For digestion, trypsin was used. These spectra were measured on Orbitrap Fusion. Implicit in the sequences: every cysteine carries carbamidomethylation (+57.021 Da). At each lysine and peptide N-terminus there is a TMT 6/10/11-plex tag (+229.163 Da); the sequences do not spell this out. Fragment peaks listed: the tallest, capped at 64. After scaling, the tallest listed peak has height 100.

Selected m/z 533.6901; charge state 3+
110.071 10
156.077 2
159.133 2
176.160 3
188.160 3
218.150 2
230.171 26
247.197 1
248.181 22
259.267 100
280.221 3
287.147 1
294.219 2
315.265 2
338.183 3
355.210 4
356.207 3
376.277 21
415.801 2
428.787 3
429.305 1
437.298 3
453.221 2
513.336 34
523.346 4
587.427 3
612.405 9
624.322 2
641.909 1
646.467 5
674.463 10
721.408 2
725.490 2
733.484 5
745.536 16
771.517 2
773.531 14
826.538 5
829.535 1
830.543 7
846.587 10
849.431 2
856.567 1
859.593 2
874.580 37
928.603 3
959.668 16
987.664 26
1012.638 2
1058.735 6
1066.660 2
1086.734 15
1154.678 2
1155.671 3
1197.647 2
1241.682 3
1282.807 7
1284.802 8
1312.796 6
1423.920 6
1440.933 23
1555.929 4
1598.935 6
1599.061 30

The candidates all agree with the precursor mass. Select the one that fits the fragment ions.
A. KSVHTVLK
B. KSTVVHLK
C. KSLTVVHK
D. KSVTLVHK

Answer: D
Matched b and y ion counts: 8 for A, 8 for B, 9 for C and 13 for D.

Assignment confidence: 99%
Annotated peaks:
  874.58 b4+
  513.34 y2+
  1599.06 p+
  987.66 b5+
  230.17 intact tag
  376.28 y1+
  745.54 a3+
  959.67 a5+
  1086.73 b6+
  773.53 b3+
  674.46 b2+
  846.59 a4+
  110.07 immonium H
  612.41 y3+
  1058.74 a6+
  646.47 a2+
  826.54 y5+
  428.79 b4-H2O++
  587.43 b1+
  725.49 y4+
  1012.64 y7+
  294.22 b1++
  856.57 b4-H2O+